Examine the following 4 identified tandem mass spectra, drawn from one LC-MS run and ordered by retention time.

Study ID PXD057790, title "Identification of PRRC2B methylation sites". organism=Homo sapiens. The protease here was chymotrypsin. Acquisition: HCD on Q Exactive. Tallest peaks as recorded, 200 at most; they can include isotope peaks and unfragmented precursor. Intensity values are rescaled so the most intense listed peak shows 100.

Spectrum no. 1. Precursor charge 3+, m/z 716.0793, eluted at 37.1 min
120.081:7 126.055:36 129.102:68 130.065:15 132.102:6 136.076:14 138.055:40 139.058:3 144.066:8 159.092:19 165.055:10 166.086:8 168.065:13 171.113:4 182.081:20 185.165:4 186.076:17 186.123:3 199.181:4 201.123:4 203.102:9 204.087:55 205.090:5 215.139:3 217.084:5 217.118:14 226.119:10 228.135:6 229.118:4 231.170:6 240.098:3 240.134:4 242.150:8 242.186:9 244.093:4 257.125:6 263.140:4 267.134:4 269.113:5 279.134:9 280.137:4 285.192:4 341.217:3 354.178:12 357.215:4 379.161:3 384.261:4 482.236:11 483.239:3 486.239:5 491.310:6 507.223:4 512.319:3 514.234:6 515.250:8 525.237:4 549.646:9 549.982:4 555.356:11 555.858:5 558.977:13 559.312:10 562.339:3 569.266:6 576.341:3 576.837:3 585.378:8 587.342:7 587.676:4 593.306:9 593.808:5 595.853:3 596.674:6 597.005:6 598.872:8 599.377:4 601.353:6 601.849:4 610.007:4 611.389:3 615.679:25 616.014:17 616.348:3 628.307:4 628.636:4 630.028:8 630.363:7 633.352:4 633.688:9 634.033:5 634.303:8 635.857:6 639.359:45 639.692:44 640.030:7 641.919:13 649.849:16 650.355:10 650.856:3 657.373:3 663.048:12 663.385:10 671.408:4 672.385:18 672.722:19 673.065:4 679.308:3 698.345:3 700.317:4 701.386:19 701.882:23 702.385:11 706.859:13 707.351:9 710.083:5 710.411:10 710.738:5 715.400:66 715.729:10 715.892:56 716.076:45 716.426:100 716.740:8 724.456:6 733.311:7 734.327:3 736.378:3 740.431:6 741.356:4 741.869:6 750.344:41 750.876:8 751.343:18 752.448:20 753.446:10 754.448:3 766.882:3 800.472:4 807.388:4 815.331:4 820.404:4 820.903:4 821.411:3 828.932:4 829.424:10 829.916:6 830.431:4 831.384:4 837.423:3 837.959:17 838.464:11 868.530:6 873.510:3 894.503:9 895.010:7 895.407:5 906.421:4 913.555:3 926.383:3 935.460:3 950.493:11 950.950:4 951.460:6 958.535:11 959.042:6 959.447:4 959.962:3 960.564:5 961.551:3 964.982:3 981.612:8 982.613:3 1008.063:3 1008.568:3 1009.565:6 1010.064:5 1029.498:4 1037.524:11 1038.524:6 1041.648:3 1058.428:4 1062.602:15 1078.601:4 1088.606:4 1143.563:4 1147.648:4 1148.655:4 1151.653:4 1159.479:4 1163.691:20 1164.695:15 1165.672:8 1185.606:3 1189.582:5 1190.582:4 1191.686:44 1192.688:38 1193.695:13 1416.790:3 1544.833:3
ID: KGVVQVEKIKSPEDHIGAVL, 90%
Elemental formula: C96H164N26O29
Precursor error: +0.1 ppm
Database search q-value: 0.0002
Matched peaks: 716.076: p+++; 837.959: b(15)++; 1037.524: y(10); 838.464: b(15)++ isotope; 950.493: y(9); 555.356: b(10)++; 958.535: b(18)++; 710.411: p-NH3+++; 894.503: b(16)++; 598.872: b(11)++; 981.612: b(9); 895.010: b(16)++ isotope; 959.042: b(18)++ isotope; 1038.524: y(10) isotope; 231.170: y(2); 132.102: y(1); 740.431: b(7); 868.530: b(8); 491.310: b(9)++; 1009.565: y(19)++; 1010.064: y(19)++ isotope; 555.858: b(10)++ isotope; 710.083: p-H2O+++; 599.377: b(11)++ isotope; 384.261: b(4); 285.192: b(3); 186.123: b(2); 341.217: y(4)-H2O; 1008.063: b(19)++; 611.389: b(6); 1008.568: b(19)++ isotope; 512.319: b(5); 982.613: b(9) isotope

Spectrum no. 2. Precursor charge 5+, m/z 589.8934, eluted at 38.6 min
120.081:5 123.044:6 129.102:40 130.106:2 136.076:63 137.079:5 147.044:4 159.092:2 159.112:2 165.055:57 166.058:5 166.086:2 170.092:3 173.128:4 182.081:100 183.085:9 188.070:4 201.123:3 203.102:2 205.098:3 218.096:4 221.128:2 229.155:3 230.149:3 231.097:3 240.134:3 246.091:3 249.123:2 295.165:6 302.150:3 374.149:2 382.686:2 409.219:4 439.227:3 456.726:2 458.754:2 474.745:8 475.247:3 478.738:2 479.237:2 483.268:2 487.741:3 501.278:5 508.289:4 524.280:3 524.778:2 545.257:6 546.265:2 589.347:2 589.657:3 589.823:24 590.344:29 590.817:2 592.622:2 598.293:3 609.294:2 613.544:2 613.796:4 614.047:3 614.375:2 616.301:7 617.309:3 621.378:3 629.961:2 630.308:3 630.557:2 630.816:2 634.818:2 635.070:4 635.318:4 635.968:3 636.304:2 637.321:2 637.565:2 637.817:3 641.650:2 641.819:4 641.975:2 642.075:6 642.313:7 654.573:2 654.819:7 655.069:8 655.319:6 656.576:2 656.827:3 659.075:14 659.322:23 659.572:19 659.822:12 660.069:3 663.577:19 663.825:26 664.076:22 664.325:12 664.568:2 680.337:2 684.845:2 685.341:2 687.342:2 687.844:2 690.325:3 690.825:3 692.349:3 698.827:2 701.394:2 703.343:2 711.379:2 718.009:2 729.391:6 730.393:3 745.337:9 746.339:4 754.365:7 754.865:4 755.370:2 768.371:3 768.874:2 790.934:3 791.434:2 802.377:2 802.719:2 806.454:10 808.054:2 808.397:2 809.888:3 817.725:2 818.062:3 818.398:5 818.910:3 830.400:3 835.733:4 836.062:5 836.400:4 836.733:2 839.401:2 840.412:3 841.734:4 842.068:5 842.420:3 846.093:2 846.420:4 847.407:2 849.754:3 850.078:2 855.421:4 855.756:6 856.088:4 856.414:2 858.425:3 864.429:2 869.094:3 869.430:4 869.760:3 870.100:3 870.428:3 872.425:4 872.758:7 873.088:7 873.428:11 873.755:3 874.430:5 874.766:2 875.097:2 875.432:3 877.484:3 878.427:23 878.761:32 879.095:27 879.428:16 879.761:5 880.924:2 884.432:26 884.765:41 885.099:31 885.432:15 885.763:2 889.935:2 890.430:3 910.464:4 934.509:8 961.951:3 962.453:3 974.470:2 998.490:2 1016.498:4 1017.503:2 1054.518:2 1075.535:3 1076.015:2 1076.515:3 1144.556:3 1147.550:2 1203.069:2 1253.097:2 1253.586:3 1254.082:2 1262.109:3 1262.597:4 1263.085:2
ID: KTEADAEKTFEEKQGTEIDGRSISLY, 99%
Elemental formula: C126H201N33O48
Precursor error: +0.1 ppm
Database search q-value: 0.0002
Matched peaks: 182.081: y(1); 136.076: immonium Y; 884.765: b(24)+++ isotope; 885.099: b(24)+++ 2nd isotope; 884.432: b(24)+++; 885.432: b(24)+++ 3rd isotope; 745.337: b(7); 183.085: y(1) isotope; 754.365: b(13)++; 855.756: b(23)+++ isotope; 545.257: b(5); 295.165: y(2); 137.079: immonium Y isotope; 818.398: b(22)+++ 2nd isotope; 120.081: immonium F; 754.865: b(13)++ isotope; 910.464: y(8); 855.421: b(23)+++; 746.339: b(7) isotope; 856.088: b(23)+++ 2nd isotope; 1076.515: b(19)++ isotope; 690.325: b(12)++; 487.741: b(9)++; 818.062: b(22)+++ isotope; 690.825: b(12)++ isotope; 230.149: b(2); 961.951: b(17)++; 809.888: b(14)-NH3++; 962.453: b(17)++ isotope; 974.470: b(9); 1076.015: b(19)++; 755.370: b(13)++ 2nd isotope; 817.725: b(22)+++; 478.738: b(9)-H2O++; 546.265: b(5) isotope; 479.237: b(9)-H2O++ isotope

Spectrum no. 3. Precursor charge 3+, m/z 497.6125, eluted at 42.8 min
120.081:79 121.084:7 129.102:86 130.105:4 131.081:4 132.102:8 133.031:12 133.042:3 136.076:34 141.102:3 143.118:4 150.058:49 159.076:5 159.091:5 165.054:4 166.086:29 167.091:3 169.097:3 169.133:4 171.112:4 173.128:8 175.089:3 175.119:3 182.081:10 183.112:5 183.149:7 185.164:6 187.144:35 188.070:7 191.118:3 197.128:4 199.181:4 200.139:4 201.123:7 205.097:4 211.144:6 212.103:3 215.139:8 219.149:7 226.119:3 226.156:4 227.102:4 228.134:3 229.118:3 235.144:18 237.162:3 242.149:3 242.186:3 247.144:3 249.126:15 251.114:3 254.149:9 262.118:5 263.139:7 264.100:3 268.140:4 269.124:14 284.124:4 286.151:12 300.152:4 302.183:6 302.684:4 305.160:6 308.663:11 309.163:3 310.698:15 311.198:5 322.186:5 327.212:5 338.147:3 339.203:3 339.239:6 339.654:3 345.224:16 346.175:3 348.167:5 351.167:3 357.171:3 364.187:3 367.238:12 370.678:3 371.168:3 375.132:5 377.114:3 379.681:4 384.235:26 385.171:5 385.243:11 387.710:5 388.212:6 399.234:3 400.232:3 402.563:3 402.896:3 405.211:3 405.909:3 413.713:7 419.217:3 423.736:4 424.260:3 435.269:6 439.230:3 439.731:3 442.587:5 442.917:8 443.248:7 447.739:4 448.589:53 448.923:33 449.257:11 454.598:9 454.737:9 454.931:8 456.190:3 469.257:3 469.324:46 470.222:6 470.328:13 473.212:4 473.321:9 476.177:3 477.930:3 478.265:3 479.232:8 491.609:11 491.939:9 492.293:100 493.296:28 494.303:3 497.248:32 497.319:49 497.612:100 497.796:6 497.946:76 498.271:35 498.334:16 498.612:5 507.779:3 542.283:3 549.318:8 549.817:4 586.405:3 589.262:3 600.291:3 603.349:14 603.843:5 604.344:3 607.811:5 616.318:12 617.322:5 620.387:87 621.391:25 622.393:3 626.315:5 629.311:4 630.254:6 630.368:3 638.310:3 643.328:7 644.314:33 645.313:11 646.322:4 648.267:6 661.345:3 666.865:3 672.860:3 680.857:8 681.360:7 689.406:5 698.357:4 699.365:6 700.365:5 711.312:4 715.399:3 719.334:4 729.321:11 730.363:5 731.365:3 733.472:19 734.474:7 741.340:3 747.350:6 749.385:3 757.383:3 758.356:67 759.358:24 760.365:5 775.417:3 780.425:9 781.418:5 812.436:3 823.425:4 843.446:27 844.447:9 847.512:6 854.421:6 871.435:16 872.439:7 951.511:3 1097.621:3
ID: ERPNFNIKGIRF, 99%
Elemental formula: C68H107N21O17
Precursor error: +0.2 ppm
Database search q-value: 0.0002
Matched peaks: 492.293: y(4); 497.612: p+++; 620.387: y(5); 120.081: immonium F; 497.946: p+++ isotope; 758.356: b(6); 644.314: b(5); 166.086: y(1); 493.296: y(4) isotope; 843.446: a(7); 621.391: y(5) isotope; 759.358: b(6) isotope; 733.472: y(6); 871.435: b(7); 249.126: b(4)++; 310.698: y(5)++; 269.124: b(2)-NH3; 603.349: y(10)++; 367.238: y(6)++; 286.151: b(2); 616.318: a(5); 645.313: b(5) isotope; 491.609: p-H2O+++; 454.598: y(11)+++; 844.447: a(7) isotope; 491.939: p-H2O+++ isotope; 479.232: b(4)-H2O; 454.931: y(11)+++ isotope; 872.439: b(7) isotope; 734.474: y(6) isotope; 121.084: immonium F isotope; 847.512: y(7); 854.421: b(7)-NH3; 435.269: y(3); 302.183: y(5)-NH3++; 305.160: y(2)-NH3; 760.365: b(6) 2nd isotope; 322.186: y(2); 262.118: internal NF; 311.198: y(5)++ isotope; 617.322: a(5) isotope; 730.363: a(6); 327.212: internal GIR; 200.139: internal NI-CO; 379.681: b(6)++; 171.112: internal GI; 302.684: y(5)-NH3++ isotope; 646.322: b(5) 2nd isotope; 473.212: internal PNFN; 143.118: internal GI-CO; 268.140: b(2)-H2O; 424.260: y(7)++; 371.168: b(6)-NH3++; 622.393: y(5) 2nd isotope; 212.103: internal PN; 494.303: y(4) 2nd isotope; 402.563: y(10)+++; 242.186: internal IK; 167.091: y(1) isotope; 228.134: internal NI; 731.365: a(6) isotope; 741.340: b(6)-NH3; 402.896: y(10)+++ isotope; 370.678: b(6)-H2O++

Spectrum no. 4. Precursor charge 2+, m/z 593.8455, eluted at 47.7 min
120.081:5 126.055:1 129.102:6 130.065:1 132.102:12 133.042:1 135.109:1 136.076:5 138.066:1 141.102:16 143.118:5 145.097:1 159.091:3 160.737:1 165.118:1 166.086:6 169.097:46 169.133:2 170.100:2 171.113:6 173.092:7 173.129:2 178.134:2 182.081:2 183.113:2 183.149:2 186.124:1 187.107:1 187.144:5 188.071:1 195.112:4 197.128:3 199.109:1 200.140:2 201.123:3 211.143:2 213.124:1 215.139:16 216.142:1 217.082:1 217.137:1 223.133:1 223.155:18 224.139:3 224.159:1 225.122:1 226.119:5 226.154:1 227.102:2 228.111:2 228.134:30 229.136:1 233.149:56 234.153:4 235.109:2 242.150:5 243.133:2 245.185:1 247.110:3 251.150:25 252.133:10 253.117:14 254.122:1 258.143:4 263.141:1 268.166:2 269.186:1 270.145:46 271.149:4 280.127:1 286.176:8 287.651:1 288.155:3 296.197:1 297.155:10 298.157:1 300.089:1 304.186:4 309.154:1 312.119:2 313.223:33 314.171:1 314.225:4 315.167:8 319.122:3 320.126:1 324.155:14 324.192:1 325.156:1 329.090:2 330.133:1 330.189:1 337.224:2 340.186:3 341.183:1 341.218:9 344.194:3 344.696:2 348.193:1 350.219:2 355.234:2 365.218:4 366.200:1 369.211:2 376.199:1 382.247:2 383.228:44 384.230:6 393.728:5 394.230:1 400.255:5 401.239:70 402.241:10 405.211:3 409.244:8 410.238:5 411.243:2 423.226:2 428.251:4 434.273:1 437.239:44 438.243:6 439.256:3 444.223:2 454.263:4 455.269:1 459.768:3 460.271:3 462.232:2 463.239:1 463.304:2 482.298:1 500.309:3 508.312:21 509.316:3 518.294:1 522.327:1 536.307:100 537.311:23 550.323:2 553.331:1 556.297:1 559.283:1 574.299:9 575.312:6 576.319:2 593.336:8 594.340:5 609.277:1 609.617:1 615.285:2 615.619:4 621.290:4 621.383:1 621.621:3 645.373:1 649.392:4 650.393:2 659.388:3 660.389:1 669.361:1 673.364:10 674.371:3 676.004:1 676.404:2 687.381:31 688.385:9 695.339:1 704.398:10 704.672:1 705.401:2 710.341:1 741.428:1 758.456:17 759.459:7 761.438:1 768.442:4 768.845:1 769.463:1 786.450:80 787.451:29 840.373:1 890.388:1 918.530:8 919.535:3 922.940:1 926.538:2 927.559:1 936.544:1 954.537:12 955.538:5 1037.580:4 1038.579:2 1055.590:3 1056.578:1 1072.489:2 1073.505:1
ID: HLPPEIVPATL, 99%
Elemental formula: C56H91N13O15
Precursor error: +0.6 ppm
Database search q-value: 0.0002
Matched peaks: 536.307: internal PPEIV; 786.450: b(7); 401.239: y(4); 233.149: y(2); 270.145: internal PAT; 437.239: internal LPPE; 383.228: y(4)-H2O; 687.381: b(6); 787.451: b(7) isotope; 251.150: b(2); 537.311: internal PPEIV isotope; 223.155: a(2); 758.456: a(7); 215.139: y(2)-H2O; 324.155: internal PPE; 132.102: y(1); 954.537: b(9); 252.133: internal PAT-H2O; 402.241: y(4) isotope; 574.299: b(5); 688.385: b(6) isotope; 918.530: y(9)-H2O; 286.176: y(3)-H2O; 759.459: a(7) isotope; 438.243: internal LPPE isotope; 384.230: y(4)-H2O isotope; 955.538: b(9) isotope; 393.728: b(7)++; 271.149: internal PAT isotope; 304.186: y(3); 234.153: y(2) isotope; 768.442: b(7)-H2O; 1037.580: b(10)-H2O; 500.309: y(5); 919.535: y(9)-H2O isotope; 344.194: b(6)++; 340.186: internal PEI; 439.256: internal PEIV; 659.388: a(6); 1055.590: b(10); 268.166: internal VPA; 1038.579: b(10)-H2O isotope; 369.211: internal VPAT; 344.696: b(6)++ isotope; 224.159: a(2) isotope; 936.544: y(9); 394.230: b(7)++ isotope; 216.142: y(2)-H2O isotope; 325.156: internal PPE isotope; 482.298: y(5)-H2O; 660.389: a(6) isotope; 287.651: b(5)++; 330.189: b(3)-H2O